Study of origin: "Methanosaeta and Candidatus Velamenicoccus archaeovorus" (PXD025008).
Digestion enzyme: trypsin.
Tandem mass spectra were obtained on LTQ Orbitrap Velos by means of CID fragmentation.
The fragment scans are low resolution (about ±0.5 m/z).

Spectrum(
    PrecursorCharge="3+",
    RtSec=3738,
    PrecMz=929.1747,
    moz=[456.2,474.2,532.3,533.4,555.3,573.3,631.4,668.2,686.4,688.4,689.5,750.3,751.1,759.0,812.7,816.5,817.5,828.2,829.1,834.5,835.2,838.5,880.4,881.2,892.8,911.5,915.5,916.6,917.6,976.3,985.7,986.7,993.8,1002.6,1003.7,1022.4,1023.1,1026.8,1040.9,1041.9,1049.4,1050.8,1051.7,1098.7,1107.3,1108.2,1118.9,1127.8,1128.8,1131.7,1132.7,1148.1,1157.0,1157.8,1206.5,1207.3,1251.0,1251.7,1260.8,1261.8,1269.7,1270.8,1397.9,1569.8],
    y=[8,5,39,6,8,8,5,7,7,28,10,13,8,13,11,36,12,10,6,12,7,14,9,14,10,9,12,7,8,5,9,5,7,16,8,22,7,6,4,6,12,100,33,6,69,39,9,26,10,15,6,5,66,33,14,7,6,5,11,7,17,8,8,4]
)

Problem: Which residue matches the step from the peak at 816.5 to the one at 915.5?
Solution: The spacing comes out at 99.0. That corresponds to valine (V), residue mass 99.1.

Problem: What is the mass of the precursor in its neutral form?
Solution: That works out to 2784.502 Da: (m/z − 1.00728) × 3.

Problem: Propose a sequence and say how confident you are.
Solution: SGETVVIGGLIKDQKEESVQGVPFLR, 99%

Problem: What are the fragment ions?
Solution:
| m/z | ion |
|---|---|
| 456.2 | b5-H2O |
| 474.2 | b5 |
| 532.3 | y4 |
| 533.4 | y4 iso1 |
| 555.3 | b6-H2O |
| 573.3 | b6 |
| 631.4 | y5 |
| 686.4 | b7 |
| 688.4 | y6 |
| 689.5 | y6 iso1 |
| 759.0 | y13++ |
| 816.5 | y7 |
| 817.5 | y7 iso1 |
| 828.2 | b16++ |
| 838.5 | y23+++ |
| 880.4 | y15++ |
| 892.8 | b17++ |
| 915.5 | y8 |
| 916.6 | y8 iso1 |
| 985.7 | b19++ |
| 993.8 | y17++ |
| 1002.6 | y9 |
| 1003.7 | y9 iso1 |
| 1022.4 | y18++ |
| 1049.4 | b20++ |
| 1050.8 | y19++ |
| 1107.3 | y20++ |
| 1127.8 | b22++ |
| 1131.7 | y10 |
| 1132.7 | y10 iso1 |
| 1157.0 | y21++ |
| 1206.5 | y22++ |
| 1251.7 | b13-H2O |
| 1260.8 | y11 |
| 1261.8 | y11 iso1 |
| 1269.7 | b13 |
| 1270.8 | b13 iso1 |
| 1397.9 | b14 |

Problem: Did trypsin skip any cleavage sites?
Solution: Uncut after K12 and K15; total 2.